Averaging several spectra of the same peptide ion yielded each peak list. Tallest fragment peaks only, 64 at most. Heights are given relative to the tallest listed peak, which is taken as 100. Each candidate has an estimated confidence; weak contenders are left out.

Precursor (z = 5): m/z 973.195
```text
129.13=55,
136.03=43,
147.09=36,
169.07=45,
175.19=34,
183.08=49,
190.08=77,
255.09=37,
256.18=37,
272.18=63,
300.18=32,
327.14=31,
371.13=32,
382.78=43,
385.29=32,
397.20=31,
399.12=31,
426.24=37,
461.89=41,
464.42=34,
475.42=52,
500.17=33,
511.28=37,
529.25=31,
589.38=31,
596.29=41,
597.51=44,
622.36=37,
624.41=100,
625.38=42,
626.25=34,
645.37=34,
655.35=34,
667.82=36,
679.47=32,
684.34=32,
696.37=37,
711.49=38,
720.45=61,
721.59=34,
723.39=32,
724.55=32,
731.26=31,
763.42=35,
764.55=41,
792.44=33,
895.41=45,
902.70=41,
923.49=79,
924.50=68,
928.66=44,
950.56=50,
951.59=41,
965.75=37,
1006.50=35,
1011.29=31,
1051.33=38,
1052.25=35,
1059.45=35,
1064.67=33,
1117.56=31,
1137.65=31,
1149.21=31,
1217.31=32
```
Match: YW[Oxidation]C[Carbamidomethyl]FIFIC[Carbamidomethyl]SFDYWC[Carbamidomethyl]FYFIC[Carbamidomethyl]SFDYW[Oxidation]C[Carbamidomethyl]FYFIC[Carbamidomethyl]SNDK [doubtful] / YW[Oxidation]C[Carbamidomethyl]FIFIC[Carbamidomethyl]SFDYW[Oxidation]C[Carbamidomethyl]FYFIC[Carbamidomethyl]SFDYWC[Carbamidomethyl]FYFIC[Carbamidomethyl]SNDK [doubtful] / YWC[Carbamidomethyl]FIFIC[Carbamidomethyl]SFDYW[Oxidation]C[Carbamidomethyl]FYFIC[Carbamidomethyl]SFDYW[Oxidation]C[Carbamidomethyl]FYFIC[Carbamidomethyl]SNDK [doubtful]
Peak labels, assuming the first:
y_1-H2O: 129.13
Y immonium: 136.03
y_1: 147.09

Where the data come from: The sample was taken from Zea mays. Fragmentation by HCD. The fragment scans are low resolution (about ±0.5 m/z).